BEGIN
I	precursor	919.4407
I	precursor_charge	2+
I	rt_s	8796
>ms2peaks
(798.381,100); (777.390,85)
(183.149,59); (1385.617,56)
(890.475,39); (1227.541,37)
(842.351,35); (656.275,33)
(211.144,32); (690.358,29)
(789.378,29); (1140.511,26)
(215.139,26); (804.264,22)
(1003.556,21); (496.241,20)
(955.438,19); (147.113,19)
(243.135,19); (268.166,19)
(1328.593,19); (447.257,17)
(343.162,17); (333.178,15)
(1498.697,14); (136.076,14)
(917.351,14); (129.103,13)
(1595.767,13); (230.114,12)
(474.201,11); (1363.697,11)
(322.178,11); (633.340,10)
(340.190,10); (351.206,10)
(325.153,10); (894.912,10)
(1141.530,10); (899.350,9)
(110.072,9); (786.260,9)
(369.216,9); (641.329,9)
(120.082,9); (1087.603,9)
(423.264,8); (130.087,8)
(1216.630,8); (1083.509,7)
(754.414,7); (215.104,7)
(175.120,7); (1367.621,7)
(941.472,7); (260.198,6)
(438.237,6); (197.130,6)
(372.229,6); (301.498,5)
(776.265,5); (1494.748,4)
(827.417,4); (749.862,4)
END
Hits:
#1 ELPLGTSGQLWC(cam)YGEK, 0.99
Chemical formula: C82H124N20O26S; Precursor error: -2.6 ppm; Matched intensity: 59%; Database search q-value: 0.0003; Source protein: Nucleolar protein 11 (NOL11, Q5ZL79); Species: Gallus gallus; Order not shown by the fragments: E1-L2, G14-E15
Annotated peaks: 147.113: y1, 333.178: y3, 496.241: y4, 656.275: y5, 842.351: y6, 955.438: y7, 1083.509: y8, 1140.511: y9, 1227.541: y10, 1328.593: y11, 1385.617: y12, 1498.697: y13, 749.862: y13++, 1595.767: y14, 798.381: y14++, 243.135: b2, 340.190: b3, 129.103: y1-H2O, 130.087: y1-NH3, 1367.621: y12-H2O, 789.378: y14-H2O++, 322.178: b3-H2O, 215.139: a2, 183.149: internal-LP-CO, 211.144: internal-LP, 268.166: internal-PLG, 369.216: internal-PLGT, 136.076: Y immonium

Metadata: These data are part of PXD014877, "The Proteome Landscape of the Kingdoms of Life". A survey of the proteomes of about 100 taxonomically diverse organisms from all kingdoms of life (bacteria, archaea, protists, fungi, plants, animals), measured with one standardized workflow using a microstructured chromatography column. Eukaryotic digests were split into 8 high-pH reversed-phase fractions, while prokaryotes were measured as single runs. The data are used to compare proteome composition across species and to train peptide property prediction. Experimental condition: organism: Gallus gallus; fraction: high-pH fraction 7. Enzyme used for proteolysis: trypsin. Mass spectrometer Q Exactive, fragmentation HCD.